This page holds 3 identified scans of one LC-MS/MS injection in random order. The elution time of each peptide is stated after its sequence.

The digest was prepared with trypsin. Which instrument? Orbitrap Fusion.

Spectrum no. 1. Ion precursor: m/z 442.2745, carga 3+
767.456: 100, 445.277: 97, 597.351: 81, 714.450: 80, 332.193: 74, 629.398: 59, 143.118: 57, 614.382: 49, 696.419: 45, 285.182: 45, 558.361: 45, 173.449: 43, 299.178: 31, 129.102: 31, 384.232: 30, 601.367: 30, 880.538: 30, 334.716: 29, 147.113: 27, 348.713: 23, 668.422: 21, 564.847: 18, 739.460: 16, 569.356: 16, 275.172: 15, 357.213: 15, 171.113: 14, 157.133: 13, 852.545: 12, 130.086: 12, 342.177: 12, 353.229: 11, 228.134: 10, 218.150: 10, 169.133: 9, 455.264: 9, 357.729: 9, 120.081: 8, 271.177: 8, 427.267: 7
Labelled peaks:
147.113,y1+ +K
218.150,y2+ +A
275.172,y3+ +G
332.193,y4+ +G
445.277,y5+ +L
558.361,y6+ +I
629.398,y7+ +A
564.847,y11++
614.382,y12++ +V
353.229,b3+ +PVR
597.351,b5+ +PF
299.178,b5++
696.419,b6+ +V
348.713,b6++
767.456,b7+ +A
384.232,b7++
880.538,b8+ +I
129.102,y1-H2O+
130.086,y1-NH3+
169.133,a2+
569.356,a5+
668.422,a6+
739.460,a7+
852.545,a8+
143.118,internal VA-CO
171.113,internal VA
228.134,internal LGG
120.081,imm F
Ranked matches:
1. PVRPFVAILGGAK (prob. 99%)
Recorded at 93.9 min

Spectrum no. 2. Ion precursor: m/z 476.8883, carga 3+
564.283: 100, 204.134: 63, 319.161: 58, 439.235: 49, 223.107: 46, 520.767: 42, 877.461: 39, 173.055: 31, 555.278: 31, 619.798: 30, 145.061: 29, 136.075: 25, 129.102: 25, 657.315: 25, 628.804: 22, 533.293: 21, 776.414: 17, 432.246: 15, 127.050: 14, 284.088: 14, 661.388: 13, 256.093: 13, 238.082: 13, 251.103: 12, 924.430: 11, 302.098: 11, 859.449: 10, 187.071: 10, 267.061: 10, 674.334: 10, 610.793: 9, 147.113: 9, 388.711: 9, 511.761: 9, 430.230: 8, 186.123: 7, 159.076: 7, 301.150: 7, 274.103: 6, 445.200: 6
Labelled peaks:
147.113,y1+ +K
204.134,y2+ +G
319.161,y3+ +N[Deamidated]
432.246,y4+ +I
533.293,y5+ +T
661.388,y6+ +K
776.414,y7+ +D
388.711,y7++
877.461,y8+ +T
439.235,y8++
520.767,y9++ +Y
564.283,y10++ +S
628.804,y11++ +E
657.315,y12++ +G
173.055,b2+ +DG
302.098,b3+ +E
129.102,y1-H2O+
186.123,y2-H2O+
301.150,y3-H2O+
859.449,y8-H2O+
430.230,y8-H2O++
511.761,y9-H2O++
555.278,y10-H2O++
619.798,y11-H2O++
284.088,b3-H2O+
145.061,a2+
274.103,a3+
159.076,internal GE-CO
187.071,internal GE
223.107,internal SY-CO
251.103,internal SY
136.075,imm Y
Ranked matches:
1. DGESYTDKTIN[Deamidated]GK (prob. 99%)
Recorded at 44.7 min

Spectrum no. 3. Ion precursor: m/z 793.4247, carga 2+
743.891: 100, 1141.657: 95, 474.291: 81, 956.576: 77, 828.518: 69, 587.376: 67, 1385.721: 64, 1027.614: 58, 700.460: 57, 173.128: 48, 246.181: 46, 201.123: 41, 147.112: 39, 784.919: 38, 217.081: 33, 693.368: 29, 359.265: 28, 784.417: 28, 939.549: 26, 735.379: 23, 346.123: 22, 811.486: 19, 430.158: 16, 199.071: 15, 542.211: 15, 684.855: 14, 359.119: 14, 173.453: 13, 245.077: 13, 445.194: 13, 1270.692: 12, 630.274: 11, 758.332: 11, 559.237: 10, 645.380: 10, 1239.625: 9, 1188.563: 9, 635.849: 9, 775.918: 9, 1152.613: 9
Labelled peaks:
147.112,y1+ +K
246.181,y2+ +V
359.265,y3+ +I
474.291,y4+ +D
587.376,y5+ +L
700.460,y6+ +I
828.518,y7+ +Q
956.576,y8+ +Q
1027.614,y9+ +A
1141.657,y10+ +N
1270.692,y11+ +E
635.849,y11++
1385.721,y12+ +N[Deamidated]
693.368,y12++
743.891,y13++ +T
201.123,b2+ +VT
445.194,b4+ +N[Deamidated]E
559.237,b5+ +N
630.274,b6+ +A
758.332,b7+ +Q
811.486,y7-NH3+
939.549,y8-NH3+
684.855,y12-NH3++
735.379,y13-NH3++
542.211,b5-NH3+
173.128,a2+
784.417,prec-H2O++
784.919,prec-NH3++
199.071,internal TN[Deamidated]-H2O
217.081,internal TN[Deamidated]
245.077,internal N[Deamidated]E
346.123,internal TN[Deamidated]E
359.119,internal N[Deamidated]EN
430.158,internal N[Deamidated]ENA
Ranked matches:
1. VTN[Deamidated]ENAQQILDIVK (prob. 99%)
Recorded at 110.5 min